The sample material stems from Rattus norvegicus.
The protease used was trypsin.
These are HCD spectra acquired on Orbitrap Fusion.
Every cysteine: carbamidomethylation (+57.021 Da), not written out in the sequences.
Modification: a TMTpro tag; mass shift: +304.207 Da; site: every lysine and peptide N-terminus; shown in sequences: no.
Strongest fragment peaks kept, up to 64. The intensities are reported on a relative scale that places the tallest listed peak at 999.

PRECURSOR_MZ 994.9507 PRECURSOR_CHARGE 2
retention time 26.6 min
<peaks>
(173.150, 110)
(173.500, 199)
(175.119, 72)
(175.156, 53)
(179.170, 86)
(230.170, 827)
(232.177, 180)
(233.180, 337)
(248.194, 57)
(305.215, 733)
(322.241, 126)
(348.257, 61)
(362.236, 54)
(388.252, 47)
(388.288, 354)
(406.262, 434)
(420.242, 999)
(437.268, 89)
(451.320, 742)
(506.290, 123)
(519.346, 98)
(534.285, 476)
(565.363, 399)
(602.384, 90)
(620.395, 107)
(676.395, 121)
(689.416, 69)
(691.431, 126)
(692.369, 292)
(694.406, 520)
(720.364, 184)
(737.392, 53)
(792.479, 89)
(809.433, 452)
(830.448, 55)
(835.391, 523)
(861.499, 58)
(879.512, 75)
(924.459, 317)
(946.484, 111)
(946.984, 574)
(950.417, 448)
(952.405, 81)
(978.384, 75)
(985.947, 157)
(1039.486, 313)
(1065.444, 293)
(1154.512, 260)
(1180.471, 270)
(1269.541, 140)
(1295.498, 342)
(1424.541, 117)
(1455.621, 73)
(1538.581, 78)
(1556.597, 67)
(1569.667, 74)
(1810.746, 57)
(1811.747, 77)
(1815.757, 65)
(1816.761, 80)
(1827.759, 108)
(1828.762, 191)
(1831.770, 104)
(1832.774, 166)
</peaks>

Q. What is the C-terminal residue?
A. Lysine, written K.

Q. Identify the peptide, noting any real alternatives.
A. {"DNWDDDDDENK": 0.99}

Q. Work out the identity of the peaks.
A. 451.32 (y1); 565.36 (y2); 694.41 (y3); 809.43 (y4); 924.46 (y5); 1039.49 (y6); 1154.51 (y7); 1269.54 (y8); 1455.62 (y9); 1569.67 (y10); 420.24 (b1); 534.29 (b2); 720.36 (b3); 835.39 (b4); 950.42 (b5); 1065.44 (b6); 1180.47 (b7); 1295.50 (b8); 1424.54 (b9); 1538.58 (b10); 676.40 (y3-H2O); 506.29 (a2); 692.37 (a3); 985.95 (precursor-H2O^2); 305.22 (cleaved tag)

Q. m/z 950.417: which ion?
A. The peak at m/z 950.417 belongs to b5, i.e. the first 5 residues (DNWDD), charge 1+.

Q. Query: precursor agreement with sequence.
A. The expected m/z is 994.9519, making the error -1.2 ppm.

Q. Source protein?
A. Eukaryotic translation initiation factor 3 subunit J (Eif3j, A0JPM9), residues 51 to 61.

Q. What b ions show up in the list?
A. b1, b2, b3, b4, b5, b6, b7, b8, b9 and b10.